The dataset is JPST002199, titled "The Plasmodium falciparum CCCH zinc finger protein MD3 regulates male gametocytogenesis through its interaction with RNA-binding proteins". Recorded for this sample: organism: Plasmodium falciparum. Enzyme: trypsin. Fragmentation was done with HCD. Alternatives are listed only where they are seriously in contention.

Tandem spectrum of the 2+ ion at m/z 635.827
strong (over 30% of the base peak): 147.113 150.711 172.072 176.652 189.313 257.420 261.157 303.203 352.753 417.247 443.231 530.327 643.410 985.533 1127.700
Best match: NGNNNNIINGVK 99%
Calculated monoisotopic mass: 1269.6426 Da
Cleavages seen: 7 of 11
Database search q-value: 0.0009
Observed mass: 1269.639 Da
Order not fixed by the main ion series: N1-G2, G10-V11
Marked peaks: y1 147.113 | y3 303.203 | y4 417.247 | y5 530.327 | y6 643.410 | y9 985.533 | b2 172.072